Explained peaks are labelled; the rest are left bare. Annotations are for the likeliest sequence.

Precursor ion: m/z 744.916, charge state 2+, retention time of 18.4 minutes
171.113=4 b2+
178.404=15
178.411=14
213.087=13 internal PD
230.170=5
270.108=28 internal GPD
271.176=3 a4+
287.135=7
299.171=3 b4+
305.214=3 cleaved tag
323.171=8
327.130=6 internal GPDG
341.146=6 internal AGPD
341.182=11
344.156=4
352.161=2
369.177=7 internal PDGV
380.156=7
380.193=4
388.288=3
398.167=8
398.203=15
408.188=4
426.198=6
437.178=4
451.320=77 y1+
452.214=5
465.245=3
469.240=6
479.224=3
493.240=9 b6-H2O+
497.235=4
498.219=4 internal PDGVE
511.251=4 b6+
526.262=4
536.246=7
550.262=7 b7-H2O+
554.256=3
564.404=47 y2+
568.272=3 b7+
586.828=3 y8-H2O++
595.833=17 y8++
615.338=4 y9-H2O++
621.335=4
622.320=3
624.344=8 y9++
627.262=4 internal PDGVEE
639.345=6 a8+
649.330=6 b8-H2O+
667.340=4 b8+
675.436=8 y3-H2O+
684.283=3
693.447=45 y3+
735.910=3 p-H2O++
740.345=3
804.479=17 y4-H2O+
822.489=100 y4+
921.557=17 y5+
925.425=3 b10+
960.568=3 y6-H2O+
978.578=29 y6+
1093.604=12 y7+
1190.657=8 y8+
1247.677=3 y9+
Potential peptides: {"LGAGPDGVEEIK(tmtpro)": "99%"}
Elemental formula: C59[13C]7H110N14[15N]2O22
Cleavages seen: 10 of 11
Protein match: Ribosomal protein S6 kinase alpha-3 (RPS6KA3, P51812)
Observed mass: 1487.817 Da

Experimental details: Source organism: Homo sapiens. Peptides were produced with trypsin as the protease. Recorded with HCD fragmentation (instrument: Orbitrap Fusion Lumos).